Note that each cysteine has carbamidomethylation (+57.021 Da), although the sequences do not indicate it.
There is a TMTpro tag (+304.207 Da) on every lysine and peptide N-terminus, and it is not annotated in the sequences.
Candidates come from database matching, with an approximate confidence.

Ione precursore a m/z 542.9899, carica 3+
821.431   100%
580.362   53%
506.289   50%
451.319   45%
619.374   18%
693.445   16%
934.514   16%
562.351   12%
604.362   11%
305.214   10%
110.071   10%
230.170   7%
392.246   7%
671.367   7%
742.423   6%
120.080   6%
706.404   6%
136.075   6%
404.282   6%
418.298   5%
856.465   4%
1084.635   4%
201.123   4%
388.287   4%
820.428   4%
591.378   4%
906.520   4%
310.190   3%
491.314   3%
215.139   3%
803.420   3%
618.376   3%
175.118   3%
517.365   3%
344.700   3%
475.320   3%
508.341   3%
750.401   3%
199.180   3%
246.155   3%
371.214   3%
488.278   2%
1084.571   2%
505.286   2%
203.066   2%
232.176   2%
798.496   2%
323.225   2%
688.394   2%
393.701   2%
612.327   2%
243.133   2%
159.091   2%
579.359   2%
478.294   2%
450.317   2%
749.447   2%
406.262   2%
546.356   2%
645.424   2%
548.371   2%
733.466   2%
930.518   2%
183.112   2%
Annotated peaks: b5 = 821.43 | y2 = 580.36 | b2 = 506.29 | y1 = 451.32 | b3 = 619.37 | y3 = 693.45 | b6 = 934.51 | y2-H2O = 562.35 | cleaved tag = 305.21 | b1 = 392.25 | b4 = 706.40 | LS internal = 201.12 | a3 = 591.38 | a6 = 906.52 | LE-CO internal = 215.14 | b5-H2O = 803.42 | b2-H2O = 488.28 | SD internal = 203.07 | b4-H2O = 688.39 | LE internal = 243.13 | a2 = 478.29 | LS-H2O internal = 183.11
Potential peptides:
1) SNLSDLLEK (confidence 99%)
Chemical formula: C59[13C]14H125N13[15N]4O23
Theoretical neutral mass: 1625.9485 Da
Error: -0.4 ppm
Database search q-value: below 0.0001
Source protein: Protein O-glucosyltransferase 2 (Poglut2, Q9JHP7)
Position in protein: 413-421
Measured neutral mass: 1625.948 Da

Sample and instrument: Material from Mus musculus was analysed. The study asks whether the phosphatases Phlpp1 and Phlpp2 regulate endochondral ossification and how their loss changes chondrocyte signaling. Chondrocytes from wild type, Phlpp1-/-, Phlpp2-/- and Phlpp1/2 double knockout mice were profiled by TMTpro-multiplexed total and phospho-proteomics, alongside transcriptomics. Conditions of this sample: material: chondrocytes; extract: total protein (unenriched); fraction: 09. The protease used was trypsin. MS instrument: Orbitrap Fusion Lumos.